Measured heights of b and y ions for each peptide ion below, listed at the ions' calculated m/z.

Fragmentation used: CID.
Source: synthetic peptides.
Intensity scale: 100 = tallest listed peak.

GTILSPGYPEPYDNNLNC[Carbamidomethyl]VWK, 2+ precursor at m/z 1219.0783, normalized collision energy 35
• 385.245 : 1 (b4)
• 432.261 : 1 (y3)
• 472.277 : 1 (b5)
• 569.329 : 1 (b6)
• 592.291 : 1 (y4)
• 626.351 : 1 (b7)
• 663.301 : 1 (y10²⁺)
• 706.334 : 2 (y5)
• 776.348 : 1 (y12²⁺)
• 789.414 : 9 (b8)
• 819.418 : 1 (y6)
• 824.875 : 5 (y13²⁺)
• 886.467 : 1 (b9)
• 906.406 : 2 (y14²⁺)
• 933.461 : 2 (y7)
• 934.917 : 1 (y15²⁺)
• 983.444 : 100 (y16²⁺)
• 1015.509 : 4 (b10)
• 1026.960 : 25 (y17²⁺)
• 1047.504 : 7 (y8)
• 1083.502 : 5 (y18²⁺)
• 1112.562 : 1 (b11)
• 1140.044 : 1 (y19²⁺)
• 1162.531 : 3 (y9)
• 1190.568 : 1 (y20²⁺)
• 1275.626 : 2 (b12)
• 1325.594 : 1 (y10)
• 1390.652 : 3 (b13)
• 1422.647 : 15 (y11)
• 1504.695 : 1 (b14)
• 1551.690 : 1 (y12)
• 1618.738 : 1 (b15)
• 1648.742 : 49 (y13)
• 1731.822 : 1 (b16)
• 1811.806 : 3 (y14)
• 1845.865 : 1 (b17)
• 1868.827 : 2 (y15)
• 1965.880 : 15 (y16)

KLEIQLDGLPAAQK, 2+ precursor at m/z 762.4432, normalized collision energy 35
• 242.186 : 4 (b2)
• 275.171 : 5 (y2)
• 342.706 : 1 (y7²⁺)
• 346.208 : 10 (y3)
• 371.229 : 10 (b3)
• 400.219 : 1 (y8²⁺)
• 417.246 : 4 (y4)
• 420.745 : 1 (b7²⁺)
• 449.256 : 2 (b8²⁺)
• 456.761 : 4 (y9²⁺)
• 484.313 : 17 (b4)
• 505.798 : 1 (b9²⁺)
• 514.298 : 100 (y5)
• 520.790 : 1 (y10²⁺)
• 554.324 : 1 (b10²⁺)
• 577.332 : 4 (y11²⁺)
• 589.843 : 1 (b11²⁺)
• 612.372 : 10 (b5)
• 625.361 : 2 (b12²⁺)
• 627.382 : 6 (y6)
• 641.854 : 2 (y12²⁺)
• 684.404 : 77 (y7)
• 689.390 : 2 (b13²⁺)
• 698.396 : 5 (y13²⁺)
• 725.456 : 21 (b6)
• 799.431 : 49 (y8)
• 840.483 : 56 (b7)
• 897.504 : 6 (b8)
• 912.515 : 45 (y9)
• 1010.588 : 90 (b9)
• 1040.573 : 33 (y10)
• 1107.641 : 2 (b10)
• 1153.658 : 26 (y11)
• 1178.678 : 11 (b11)
• 1249.715 : 21 (b12)
• 1282.700 : 23 (y12)
• 1377.774 : 14 (b13)
• 1395.784 : 15 (y13)

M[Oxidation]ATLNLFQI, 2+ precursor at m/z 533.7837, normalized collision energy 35
• 219.080 : 3 (b2)
• 260.160 : 28 (y2)
• 320.127 : 6 (b3)
• 407.229 : 65 (y3)
• 433.212 : 21 (b4)
• 520.313 : 22 (y4)
• 547.254 : 17 (b5)
• 634.356 : 9 (y5)
• 660.339 : 100 (b6)
• 747.440 : 3 (y6)
• 807.407 : 60 (b7)
• 848.488 : 1 (y7)
• 919.525 : 6 (y8)
• 935.466 : 66 (b8)

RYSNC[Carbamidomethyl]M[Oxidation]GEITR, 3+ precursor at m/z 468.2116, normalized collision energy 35
• 175.119 : 5 (y1)
• 195.129 : 1 (y3²⁺)
• 204.106 : 1 (b3²⁺)
• 259.650 : 1 (y4²⁺)
• 261.127 : 3 (b4²⁺)
• 276.167 : 26 (y2)
• 288.161 : 5 (y5²⁺)
• 320.172 : 4 (b2)
• 341.142 : 18 (b5²⁺)
• 361.679 : 27 (y6²⁺)
• 389.251 : 74 (y3)
• 407.204 : 5 (b3)
• 414.660 : 42 (b6²⁺)
• 441.694 : 43 (y7²⁺)
• 443.171 : 16 (b7²⁺)
• 507.692 : 62 (b8²⁺)
• 518.293 : 16 (y4)
• 521.247 : 26 (b4)
• 542.232 : 4 (y9²⁺)
• 564.234 : 18 (b9²⁺)
• 575.315 : 100 (y5)
• 614.758 : 9 (b10²⁺)
• 681.277 : 17 (b5)
• 722.350 : 15 (y6)
• 828.313 : 6 (b6)
• 882.381 : 1 (y7)
• 885.334 : 1 (b7)
• 1014.377 : 2 (b8)

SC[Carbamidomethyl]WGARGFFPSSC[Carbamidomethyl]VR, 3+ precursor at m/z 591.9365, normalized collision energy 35
• 175.119 : 2 (y1)
• 248.070 : 7 (b2)
• 261.129 : 1 (y4²⁺)
• 274.187 : 1 (y2)
• 353.171 : 51 (y6²⁺)
• 359.658 : 1 (b6²⁺)
• 388.169 : 3 (b7²⁺)
• 426.705 : 18 (y7²⁺)
• 434.149 : 14 (b3)
• 434.218 : 14 (y3)
• 461.703 : 14 (b8²⁺)
• 491.171 : 36 (b4)
• 500.239 : 3 (y8²⁺)
• 521.250 : 41 (y4)
• 535.237 : 60 (b9²⁺)
• 562.208 : 3 (b5)
• 583.764 : 11 (b10²⁺)
• 606.801 : 3 (y10²⁺)
• 608.282 : 7 (y5)
• 627.280 : 3 (b11²⁺)
• 642.319 : 4 (y11²⁺)
• 670.796 : 28 (b12²⁺)
• 670.830 : 28 (y12²⁺)
• 705.335 : 57 (y6)
• 718.309 : 3 (b6)
• 750.811 : 3 (b13²⁺)
• 763.870 : 100 (y13²⁺)
• 775.330 : 2 (b7)
• 843.885 : 2 (y14²⁺)
• 852.403 : 8 (y7)
• 922.399 : 12 (b8)
• 999.472 : 1 (y8)
• 1056.493 : 1 (y9)
• 1069.467 : 24 (b9)